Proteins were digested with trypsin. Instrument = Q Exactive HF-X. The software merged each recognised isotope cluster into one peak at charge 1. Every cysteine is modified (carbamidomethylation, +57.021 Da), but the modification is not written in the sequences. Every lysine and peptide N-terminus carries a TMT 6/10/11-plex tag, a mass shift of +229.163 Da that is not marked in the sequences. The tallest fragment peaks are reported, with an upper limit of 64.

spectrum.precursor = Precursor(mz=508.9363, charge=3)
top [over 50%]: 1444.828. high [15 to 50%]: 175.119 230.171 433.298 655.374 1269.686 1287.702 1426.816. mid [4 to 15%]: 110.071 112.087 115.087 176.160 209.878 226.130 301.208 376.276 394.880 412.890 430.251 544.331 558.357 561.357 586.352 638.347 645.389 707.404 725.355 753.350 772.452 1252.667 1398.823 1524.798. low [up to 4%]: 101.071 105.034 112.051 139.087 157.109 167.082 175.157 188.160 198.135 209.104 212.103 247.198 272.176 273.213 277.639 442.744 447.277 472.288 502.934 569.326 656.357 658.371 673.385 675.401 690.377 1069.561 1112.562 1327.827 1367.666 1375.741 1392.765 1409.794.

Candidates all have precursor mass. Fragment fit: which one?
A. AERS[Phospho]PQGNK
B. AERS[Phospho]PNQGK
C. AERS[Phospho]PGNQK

B = AERS[Phospho]PNQGK.

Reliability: 0.99
Fragment assignments:
b4-H3PO4	655.37
cleaved tag	230.17
y2	433.30
a4	725.36
y5	772.45
b3	586.35
immonium R-NH3	112.09
b4	753.35
b2	430.25
parent	1524.80
y3-NH3	544.33
y3	561.36
y1	376.28
a3	558.36
b1	301.21
b3-NH3	569.33
a1	273.21
immonium Q	101.07
parent-H2O^3+	502.93
y4	675.40
y4-NH3	658.37